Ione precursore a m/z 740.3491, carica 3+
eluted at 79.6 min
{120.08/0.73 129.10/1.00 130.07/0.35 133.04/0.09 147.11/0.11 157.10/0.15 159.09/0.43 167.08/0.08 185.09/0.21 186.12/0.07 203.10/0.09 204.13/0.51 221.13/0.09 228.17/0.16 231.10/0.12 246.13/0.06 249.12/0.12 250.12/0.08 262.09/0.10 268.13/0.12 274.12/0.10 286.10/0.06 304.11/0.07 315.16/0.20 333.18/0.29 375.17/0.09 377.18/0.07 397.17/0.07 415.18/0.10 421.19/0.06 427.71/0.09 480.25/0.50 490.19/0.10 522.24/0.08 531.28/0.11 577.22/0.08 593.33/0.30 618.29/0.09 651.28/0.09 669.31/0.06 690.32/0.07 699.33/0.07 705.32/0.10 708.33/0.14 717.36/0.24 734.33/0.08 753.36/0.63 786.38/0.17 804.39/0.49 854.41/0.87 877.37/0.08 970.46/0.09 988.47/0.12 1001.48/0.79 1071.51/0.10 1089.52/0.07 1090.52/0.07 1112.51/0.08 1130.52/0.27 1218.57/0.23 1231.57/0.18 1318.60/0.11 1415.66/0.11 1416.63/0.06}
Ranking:
#1 VKSSEWSPSTEFTC(cam)LFEGK 0.99
Modified residues: carbamidomethylation on C14
Elemental formula: C99H147N23O33S
Precursor mass error: +0.1 ppm
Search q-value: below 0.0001
Protein: Ig-like domain-containing protein (A0A8C4IS96)
Organism: Dicentrarchus labrax
Observed mass: 2218.025 Da
Fragment assignments: 147.11 y1 | 204.13 y2 | 333.18 y3 | 480.25 y4 | 593.33 y5 | 753.36 y6 | 377.18 y6^2+ | 854.41 y7 | 427.71 y7^2+ | 1001.48 y8 | 1130.52 y9 | 1231.57 y10 | 1318.60 y11 | 1415.66 y12 | 708.33 y12^2+ | 228.17 b2 | 531.28 b5 | 717.36 b6 | 804.39 b7 | 988.47 b9 | 1089.52 b10 | 1218.57 b11 | 129.10 y1-18 | 186.12 y2-18 | 315.16 y3-18 | 1112.51 y9-18 | 651.28 y11-17^2+ | 786.38 b7-18 | 970.46 b9-18 | 1071.51 b10-18 | 157.10 int(SP-28) | 167.08 int(SP-18) | 185.09 int(SP) | 221.13 int(FT-28) | 246.13 int(WS-28) | 249.12 int(FT) | 262.09 int(TC(cam)) | 274.12 int(WS) | 286.10 int(SSE-18) | 304.11 int(SSE) | 375.17 int(TC(cam)L) | 415.18 int(PSTE) | 421.19 int(C(cam)LF) | 490.19 int(SSEW) | 522.24 int(FTC(cam)L) | 120.08 immonium F | 133.04 immonium C(cam) | 159.09 immonium W | 1090.52 b10 isotope

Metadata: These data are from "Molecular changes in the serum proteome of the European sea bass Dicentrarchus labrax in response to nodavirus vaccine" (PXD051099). Origin (species): Dicentrarchus labrax. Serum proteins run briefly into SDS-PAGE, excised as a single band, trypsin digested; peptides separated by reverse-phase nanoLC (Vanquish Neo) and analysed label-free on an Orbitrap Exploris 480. Experimental condition: material: blood serum. Digested with trypsin. The instrument was Orbitrap Exploris 480.